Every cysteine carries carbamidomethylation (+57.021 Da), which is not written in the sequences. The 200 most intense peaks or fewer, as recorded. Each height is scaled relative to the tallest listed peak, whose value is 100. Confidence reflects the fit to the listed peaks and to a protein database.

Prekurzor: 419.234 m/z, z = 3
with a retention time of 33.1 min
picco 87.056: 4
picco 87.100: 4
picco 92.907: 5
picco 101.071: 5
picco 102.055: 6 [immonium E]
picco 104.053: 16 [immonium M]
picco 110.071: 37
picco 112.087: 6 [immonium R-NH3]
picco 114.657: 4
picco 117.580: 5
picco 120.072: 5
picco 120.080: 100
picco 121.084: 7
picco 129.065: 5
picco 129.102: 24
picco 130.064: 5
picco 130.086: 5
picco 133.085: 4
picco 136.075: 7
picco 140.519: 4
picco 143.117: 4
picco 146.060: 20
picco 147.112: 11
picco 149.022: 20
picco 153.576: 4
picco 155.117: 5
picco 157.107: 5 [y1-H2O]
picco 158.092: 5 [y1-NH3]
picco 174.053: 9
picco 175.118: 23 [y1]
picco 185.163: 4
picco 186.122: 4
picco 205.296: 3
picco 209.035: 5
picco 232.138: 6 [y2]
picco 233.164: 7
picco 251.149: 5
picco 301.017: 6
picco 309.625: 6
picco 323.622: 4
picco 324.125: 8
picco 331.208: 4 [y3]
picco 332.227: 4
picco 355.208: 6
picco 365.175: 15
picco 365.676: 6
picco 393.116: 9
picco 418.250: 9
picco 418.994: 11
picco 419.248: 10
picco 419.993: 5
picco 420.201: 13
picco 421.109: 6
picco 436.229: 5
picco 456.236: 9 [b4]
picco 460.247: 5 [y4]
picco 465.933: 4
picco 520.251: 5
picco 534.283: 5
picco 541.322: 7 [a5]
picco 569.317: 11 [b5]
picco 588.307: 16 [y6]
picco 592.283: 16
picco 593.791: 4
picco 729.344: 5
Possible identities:
#1 RPAMLVGAEVGR (secure, 99%)
Chemical formula: C53H94N18O15S
Matched intensity: 19%
Cleavages seen: 7 of 11
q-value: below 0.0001
Observed mass: 1254.680 Da
Order not shown by the fragments: R1-M4, G7-A8

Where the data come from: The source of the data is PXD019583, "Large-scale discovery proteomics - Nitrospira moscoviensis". Sample from Nitrospira moscoviensis. Recorded for this sample: run type: fraction series; strain: M-1; genome: NZ_CP011801.1; material: cells; medium: NOB mineral salts medium with nitrite; setting: membrane bioreactor, steady state; extract: soluble protein fraction, high pH reversed-phase fractionated; fraction: high pH fraction 6. Digestion protease: trypsin. Recorded on Q Exactive.